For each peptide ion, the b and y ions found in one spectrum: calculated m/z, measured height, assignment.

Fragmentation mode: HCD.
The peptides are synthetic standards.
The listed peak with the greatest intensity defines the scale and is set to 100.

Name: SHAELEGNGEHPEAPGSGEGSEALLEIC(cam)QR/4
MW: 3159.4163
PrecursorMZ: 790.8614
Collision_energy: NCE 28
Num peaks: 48
175.1190 9 y1+
225.0982 13 b2+
296.1353 6 b3+
303.1775 10 y2+
409.7131 7 y6++
425.1779 4 b4+
463.2006 45 b13+++
463.2082 45 y3+
466.2551 4 y7++
501.7737 2 y8++
538.2620 4 b5+
566.2950 1 y9++
576.2922 55 y4+
581.2496 3 b11++
629.2698 9 b19+++
648.2769 16 b20+++
667.3046 6 b6+
677.2876 11 b21+++
694.2973 5 b13++
705.3348 100 y5+
720.3018 13 b22+++
724.3260 1 b7+
729.8159 47 b14++
743.9808 23 b23+++
778.3422 2 b15++
781.6755 6 b24+++
806.8530 13 b16++
818.4189 88 y6+
838.3690 2 b8+
850.3690 17 b17++
862.3844 2 b26+++
878.8797 19 b18++
931.5030 32 y7+
943.4010 25 b19++
971.9117 29 b20++
1002.5401 16 y8+
1015.4277 9 b21++
1024.4330 2 b10+
1079.9491 17 b22++
1115.4677 46 b23++
1131.5826 4 y9+
1161.4919 5 b11+
1172.0096 17 b24++
1228.5516 1 b25++
1275.6361 1 y11+
1293.0730 4 b26++
1387.5873 1 b13+
1458.6244 4 b14+

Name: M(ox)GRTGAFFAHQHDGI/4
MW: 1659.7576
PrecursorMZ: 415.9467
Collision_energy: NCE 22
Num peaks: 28
132.1019 17 y1+
189.1234 11 y2+
295.6394 3 b6++
304.1503 6 y3+
308.8156 2 y8+++
353.6670 9 y6++
357.8384 23 y9+++
369.1736 5 b7++
381.5174 6 y10+++
389.1855 16 y7++
441.2092 3 y4+
442.7078 2 b8++
453.2121 3 b12+++
462.7198 67 y8++
486.2408 6 y13+++
491.5544 11 b13+++
505.2480 100 y14+++
510.5616 19 b14+++
519.2344 2 b5+
536.2540 91 y9++
569.2678 8 y5+
571.7725 15 y10++
590.2715 7 b6+
600.2833 9 y11++
650.8071 3 y12++
706.3267 8 y6+
737.3399 6 b7+
777.3638 4 y7+

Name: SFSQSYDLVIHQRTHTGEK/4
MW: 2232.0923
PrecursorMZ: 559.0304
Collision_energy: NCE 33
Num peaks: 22
147.1128 49 y1+
235.1077 67 b2+
322.1397 6 b3+
333.1768 14 y3+
365.1881 6 y9+++
434.2245 21 y4+
478.7491 14 y8++
547.2785 62 y9++
566.2971 8 y14+++
571.2834 8 y5+
595.3077 10 y15+++
603.8206 66 y10++
653.3547 50 y11++
709.8968 48 y12++
767.4102 90 y13++
828.4323 16 y7+
848.9419 34 y14++
892.4579 100 y15++
956.4872 13 y16++
956.4908 13 y8+
1093.5497 19 y9+
1206.6338 8 y10+

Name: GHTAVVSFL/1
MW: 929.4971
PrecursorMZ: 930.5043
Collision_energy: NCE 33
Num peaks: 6
195.0876 84 b2+
296.1353 81 b3+
367.1725 100 b4+
466.2408 92 b5+
565.3093 41 b6+
799.4097 36 b8+

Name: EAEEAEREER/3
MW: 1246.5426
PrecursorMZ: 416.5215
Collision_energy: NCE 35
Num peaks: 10
175.1190 56 y1+
201.0870 4 b2+
295.1562 21 y4++
304.1616 48 y2+
359.6776 31 y5++
395.1961 100 y6++
433.2041 15 y3+
459.7174 85 y7++
524.2387 66 y8++
559.7573 27 y9++